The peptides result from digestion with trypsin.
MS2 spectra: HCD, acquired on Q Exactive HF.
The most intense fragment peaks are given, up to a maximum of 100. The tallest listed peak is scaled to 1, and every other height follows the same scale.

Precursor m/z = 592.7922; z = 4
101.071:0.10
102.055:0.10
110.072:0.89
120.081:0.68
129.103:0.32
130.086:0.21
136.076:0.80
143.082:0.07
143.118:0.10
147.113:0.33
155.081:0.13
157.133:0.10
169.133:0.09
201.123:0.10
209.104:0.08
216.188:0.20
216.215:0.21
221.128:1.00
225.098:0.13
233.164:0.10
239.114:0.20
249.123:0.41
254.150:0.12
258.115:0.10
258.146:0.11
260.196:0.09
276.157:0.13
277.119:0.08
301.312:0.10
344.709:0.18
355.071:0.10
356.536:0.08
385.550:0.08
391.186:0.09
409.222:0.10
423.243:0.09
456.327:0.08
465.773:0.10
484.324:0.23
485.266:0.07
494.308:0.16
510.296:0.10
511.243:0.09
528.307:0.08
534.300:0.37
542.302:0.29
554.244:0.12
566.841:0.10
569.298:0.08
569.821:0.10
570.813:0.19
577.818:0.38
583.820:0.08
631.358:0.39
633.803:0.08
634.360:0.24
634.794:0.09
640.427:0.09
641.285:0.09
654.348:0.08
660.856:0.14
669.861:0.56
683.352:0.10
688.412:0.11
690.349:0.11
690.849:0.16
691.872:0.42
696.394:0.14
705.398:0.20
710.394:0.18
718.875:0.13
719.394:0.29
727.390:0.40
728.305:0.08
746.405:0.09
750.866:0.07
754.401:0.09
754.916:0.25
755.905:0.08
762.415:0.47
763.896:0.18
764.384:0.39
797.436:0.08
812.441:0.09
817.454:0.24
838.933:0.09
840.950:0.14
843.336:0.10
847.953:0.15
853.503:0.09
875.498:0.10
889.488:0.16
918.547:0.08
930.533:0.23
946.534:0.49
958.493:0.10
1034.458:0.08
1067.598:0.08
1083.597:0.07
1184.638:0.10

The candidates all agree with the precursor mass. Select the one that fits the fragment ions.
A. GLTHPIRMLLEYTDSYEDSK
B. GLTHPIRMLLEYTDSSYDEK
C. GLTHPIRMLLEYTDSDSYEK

The peptide is GLTHPIRMLLEYTDSSYDEK (B). Per candidate, the matched b and y ions number 8 for A, 11 for B and 9 for C.

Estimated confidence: 99%
Explained peaks: Imm-E = 102.055; Imm-H = 110.072; y1-H2O = 129.103; y1-NH3 = 130.086; Imm-Y = 136.076; a2 = 143.118; y1 = 147.113; b3-H2O = 254.150; y2-H2O = 258.146; y2 = 276.157; y3 = 391.186; b4 = 409.222; b9++ = 510.296; y4 = 554.244; b10++ = 566.841; b11++ = 631.358; y5 = 641.285; y6 = 728.305; b13-H2O++ = 754.401; y7 = 843.336; b8-NH3 = 889.488